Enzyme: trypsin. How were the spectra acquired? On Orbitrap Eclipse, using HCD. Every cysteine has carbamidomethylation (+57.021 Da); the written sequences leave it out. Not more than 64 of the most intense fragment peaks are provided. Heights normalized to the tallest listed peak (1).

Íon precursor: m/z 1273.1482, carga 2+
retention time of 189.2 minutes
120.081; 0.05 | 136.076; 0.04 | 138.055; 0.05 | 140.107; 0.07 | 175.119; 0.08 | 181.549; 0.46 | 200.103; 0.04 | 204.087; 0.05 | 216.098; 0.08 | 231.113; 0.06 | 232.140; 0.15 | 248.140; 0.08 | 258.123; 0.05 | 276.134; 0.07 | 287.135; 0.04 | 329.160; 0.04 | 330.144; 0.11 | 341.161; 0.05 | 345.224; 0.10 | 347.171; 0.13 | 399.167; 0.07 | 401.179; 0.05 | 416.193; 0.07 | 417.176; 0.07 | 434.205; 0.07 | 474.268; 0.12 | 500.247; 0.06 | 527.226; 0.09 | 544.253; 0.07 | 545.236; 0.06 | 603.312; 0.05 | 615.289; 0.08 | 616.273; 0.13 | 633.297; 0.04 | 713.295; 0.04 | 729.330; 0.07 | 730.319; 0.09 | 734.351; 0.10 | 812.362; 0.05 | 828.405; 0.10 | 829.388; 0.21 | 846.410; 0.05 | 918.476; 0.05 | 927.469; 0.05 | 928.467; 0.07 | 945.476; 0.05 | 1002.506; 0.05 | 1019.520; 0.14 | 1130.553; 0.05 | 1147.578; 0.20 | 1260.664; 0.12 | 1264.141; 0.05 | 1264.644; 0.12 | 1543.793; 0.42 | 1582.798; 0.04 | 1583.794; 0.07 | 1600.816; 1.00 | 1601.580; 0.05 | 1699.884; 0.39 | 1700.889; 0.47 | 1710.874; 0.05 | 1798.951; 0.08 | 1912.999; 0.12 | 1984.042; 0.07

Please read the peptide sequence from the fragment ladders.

Precursor at m/z 1273.1482 and 2+, hence neutral mass 2544.282 Da.

Beginning at water plus a proton (19.018), read the y ions from the C-terminus:
y1 175.119: +156.101 = R
y2 232.140: +57.021 = G
y3 345.224: +113.084 = L/I
y4 474.268: +129.044 = E
y5 603.312: +129.044 = E
y6 734.351: +131.039 = M
y ion 918.476: +184.125 = a mass that would fit A + L/I
y ion 1019.520: +101.044 = T
y ion 1147.578: +128.058 = Q
y ion 1260.664: +113.086 = L/I
y ion 1543.793: +283.129 = a mass that would fit P + W
y ion 1600.816: +57.023 = G
y ion 1699.884: +99.068 = V
y ion 1798.951: +99.067 = V
y ion 1912.999: +114.048 = N
y ion 1984.042: +71.043 = A
Interval from the last y ion to the full peptide (MH+): 561.25 = unidentified residues

b-ion ladder, read starting at the N-terminus, from a single proton (1.007):
b2 276.134: +275.127 = a mass that would fit F + Q, or K + M(+15.99)
b3 347.171: +71.037 = A
b4 434.205: +87.034 = S
b6 633.297: +199.092 = a mass that would fit A + Q
b8 846.410: +213.113 = a mass that would fit G + R, or N + V
b9 945.476: +99.066 = V
b10 1002.506: +57.030 = G

The complement of y 1984.042 lies 128.05 from b 434.205: Q

These steps get as far as [275.127]ASQANVVG[283.129]LQT[184.125]MEELGR, leaving the gaps open. L stands for leucine or isoleucine, which have the same mass.

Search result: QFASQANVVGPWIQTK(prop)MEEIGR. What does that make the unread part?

275.127 Da is QF, whose residues add up to 275.127.
283.129 Da is PW, whose residues add up to 283.132.
184.125 Da is K(prop), whose residues add up to 184.121.
Its calculated mass is 2544.279 Da, and the precursor gives 2544.282.

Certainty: 90%
Peak assignments: 120.081 is imm(F), 175.119 is y1, 200.103 is internal-QA, 216.098 is internal-SQ, 232.140 is y2, 248.140 is a2, 258.123 is b2-H2O, 276.134 is b2, 287.135 is internal-ASQ, 329.160 is b3-H2O, 330.144 is b3-NH3, 341.161 is internal-GPW, 345.224 is y3, 347.171 is b3, 401.179 is internal-SQAN, 416.193 is b4-H2O, 417.176 is b4-NH3, 434.205 is b4, 474.268 is y4, 544.253 is b5-H2O, 545.236 is b5-NH3, 603.312 is y5, 615.289 is b6-H2O, 616.273 is b6-NH3, 633.297 is b6, 729.330 is b7-H2O, 730.319 is b7-NH3, 734.351 is y6, 828.405 is b8-H2O, 829.388 is b8-NH3, 846.410 is b8, 918.476 is y7, 927.469 is b9-H2O, 945.476 is b9, 1002.506 is b10, 1019.520 is y8, 1130.553 is y9-NH3, 1147.578 is y9, 1260.664 is y10, 1264.141 is precursor-H2O(2+), 1264.644 is precursor-NH3(2+), 1543.793 is y12, 1582.798 is y13-H2O, 1583.794 is y13-NH3, 1600.816 is y13, 1699.884 is y14, 1700.889 is y14+i, 1798.951 is y15, 1912.999 is y16, 1984.042 is y17